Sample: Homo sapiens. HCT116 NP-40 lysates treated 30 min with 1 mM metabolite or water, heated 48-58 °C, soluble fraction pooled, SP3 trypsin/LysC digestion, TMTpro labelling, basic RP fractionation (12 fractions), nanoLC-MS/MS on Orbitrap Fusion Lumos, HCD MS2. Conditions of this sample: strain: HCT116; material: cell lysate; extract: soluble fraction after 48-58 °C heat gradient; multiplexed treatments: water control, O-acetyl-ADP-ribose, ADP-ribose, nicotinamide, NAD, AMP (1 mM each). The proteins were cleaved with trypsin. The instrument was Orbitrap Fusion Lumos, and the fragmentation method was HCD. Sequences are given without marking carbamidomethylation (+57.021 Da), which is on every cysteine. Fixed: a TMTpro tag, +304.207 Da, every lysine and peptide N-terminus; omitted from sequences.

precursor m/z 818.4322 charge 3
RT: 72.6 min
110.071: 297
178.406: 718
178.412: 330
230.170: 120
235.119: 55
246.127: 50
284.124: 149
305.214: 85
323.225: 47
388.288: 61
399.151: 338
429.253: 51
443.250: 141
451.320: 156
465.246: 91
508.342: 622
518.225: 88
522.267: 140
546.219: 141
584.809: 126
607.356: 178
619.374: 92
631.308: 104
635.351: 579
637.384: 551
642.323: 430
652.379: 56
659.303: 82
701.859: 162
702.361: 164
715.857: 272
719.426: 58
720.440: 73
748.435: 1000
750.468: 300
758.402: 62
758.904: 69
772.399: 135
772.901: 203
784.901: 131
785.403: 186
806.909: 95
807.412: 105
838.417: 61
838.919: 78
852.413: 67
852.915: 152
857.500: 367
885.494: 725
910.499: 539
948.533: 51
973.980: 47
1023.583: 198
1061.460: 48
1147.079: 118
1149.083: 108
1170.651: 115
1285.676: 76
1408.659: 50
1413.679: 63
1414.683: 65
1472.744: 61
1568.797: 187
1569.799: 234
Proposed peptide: CGILHPGEDFLCLEGK
Chance of being right: 60%
Also possible: CGIIHPGEDFLCLEGK (confidence 40%)
Mass alone cannot separate the I and L versions.
Measured neutral mass: 2452.275 Da
Fragment matches, taking the likeliest candidate: 451.320 -> y1; 508.342 -> y2; 637.384 -> y3; 750.468 -> y4; 910.499 -> y5; 1023.583 -> y6; 1170.651 -> y7; 1285.676 -> y8; 1568.797 -> y11; 784.901 -> y11 2+; 465.246 -> b1; 522.267 -> b2; 635.351 -> b3; 748.435 -> b4; 885.494 -> b5; 443.250 -> b5 2+; 584.809 -> b8 2+; 642.323 -> b9 2+; 715.857 -> b10 2+; 772.399 -> b11 2+; 852.413 -> b12 2+; 619.374 -> y3-H2O; 607.356 -> a3; 720.440 -> a4; 857.500 -> a5; 235.119 -> int. HP; 284.124 -> int. PGE; 399.151 -> int. PGED; 546.219 -> int. PGEDF; 659.303 -> int. PGEDFL; 110.071 -> imm. H; 305.214 -> tag ion; 772.901 -> b11 2+ isotope; 785.403 -> y11 2+ isotope; 1569.799 -> y11 isotope